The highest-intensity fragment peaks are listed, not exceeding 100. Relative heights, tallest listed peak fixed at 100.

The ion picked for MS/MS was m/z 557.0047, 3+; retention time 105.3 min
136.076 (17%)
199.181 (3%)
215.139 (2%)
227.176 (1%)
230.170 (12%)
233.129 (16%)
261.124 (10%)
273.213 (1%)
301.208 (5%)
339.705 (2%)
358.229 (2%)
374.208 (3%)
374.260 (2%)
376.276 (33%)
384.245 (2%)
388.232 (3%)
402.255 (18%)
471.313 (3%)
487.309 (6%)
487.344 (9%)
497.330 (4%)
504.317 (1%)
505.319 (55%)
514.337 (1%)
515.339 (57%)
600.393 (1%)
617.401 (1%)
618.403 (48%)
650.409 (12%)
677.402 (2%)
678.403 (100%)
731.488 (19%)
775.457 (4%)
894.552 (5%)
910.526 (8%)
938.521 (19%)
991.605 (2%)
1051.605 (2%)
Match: [+229.1629]-ATLYPYLLEK[+229.1629], 0.99
Chemical formula: C75[13C]8H131N13[15N]2O20
Monoisotopic mass: 1667.9904 Da
Explained intensity: 97%
Backbone bonds with an ion: 9 of 9
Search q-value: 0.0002
Species: Drosophila melanogaster
Observed mass: 1667.992 Da
Ion assignments: {"376.28": "y1", "505.32": "y2", "618.40": "y3", "731.49": "y4", "894.55": "y5", "991.61": "y6", "301.21": "b1", "402.26": "b2", "515.34": "b3", "678.40": "b4", "775.46": "b5", "938.52": "b6", "1051.61": "b7", "487.31": "y2-H2O", "600.39": "y3-H2O", "384.25": "b2-H2O", "497.33": "b3-H2O", "273.21": "a1", "374.26": "a2", "487.34": "a3", "650.41": "a4", "910.53": "a6", "199.18": "internal-LL-CO", "215.14": "internal-TL", "227.18": "internal-LL", "233.13": "internal-YP-CO", "261.12": "internal-YP", "374.21": "internal-LYP", "136.08": "imm Y", "230.17": "intact tag"}

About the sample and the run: Organism(s): Drosophila melanogaster. Sample conditions: run type: fraction series; strain: w1118; material: thorax (skeletal muscle), male; mixed conditions: age 1 week and 8 weeks; fraction: 8. Proteins were digested with trypsin. The instrument in this experiment was Orbitrap Fusion; ions were fragmented by HCD.